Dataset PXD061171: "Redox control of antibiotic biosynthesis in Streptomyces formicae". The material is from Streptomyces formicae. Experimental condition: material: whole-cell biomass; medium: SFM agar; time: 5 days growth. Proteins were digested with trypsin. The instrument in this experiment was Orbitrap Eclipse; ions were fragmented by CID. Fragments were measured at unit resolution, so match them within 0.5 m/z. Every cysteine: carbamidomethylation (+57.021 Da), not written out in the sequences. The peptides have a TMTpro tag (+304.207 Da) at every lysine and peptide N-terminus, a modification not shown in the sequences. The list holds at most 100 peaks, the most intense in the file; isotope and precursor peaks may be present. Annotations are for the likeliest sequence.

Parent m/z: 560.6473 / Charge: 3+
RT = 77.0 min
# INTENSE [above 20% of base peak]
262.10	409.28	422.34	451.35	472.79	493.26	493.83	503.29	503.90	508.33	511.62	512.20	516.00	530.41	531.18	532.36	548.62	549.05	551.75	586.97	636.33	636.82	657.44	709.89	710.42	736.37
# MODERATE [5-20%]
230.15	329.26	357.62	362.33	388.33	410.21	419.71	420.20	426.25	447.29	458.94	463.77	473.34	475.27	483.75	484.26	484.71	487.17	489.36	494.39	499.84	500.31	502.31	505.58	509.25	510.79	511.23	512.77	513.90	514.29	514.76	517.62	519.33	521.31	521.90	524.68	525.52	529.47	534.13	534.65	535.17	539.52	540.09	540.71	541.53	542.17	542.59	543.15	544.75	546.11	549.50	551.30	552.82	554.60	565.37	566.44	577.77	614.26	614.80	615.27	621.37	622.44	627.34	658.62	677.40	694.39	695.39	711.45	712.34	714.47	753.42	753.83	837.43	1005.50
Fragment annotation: y2 262.10; b1 362.33; y3 409.28; y3 isotope 410.21; b6 2+ 422.34; b7 2+ 472.79; y8 2+ 483.75; y4 508.33; y4 isotope 509.25; y9 2+ 512.20; a3 or b8 2+ 530.41; b9 2+ 586.97; y5 621.37; y5 isotope 622.44; b10 2+ 636.33; b4 657.44; b4 isotope 658.62; b11 2+ 709.89; b5 714.47; y6 736.37; b12 2+ 753.42; y7 837.43
ID: GPVVGETDLVFSR
Assignment confidence: firm
Theoretical neutral mass: 1678.9215 Da | Precursor mass error: -0.8 ppm | Matched intensity: 40% | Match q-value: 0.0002 | Taxon: Streptomyces formicae | Precursor neutral mass: 1678.920 Da | Stretches of unproven order: P2-V4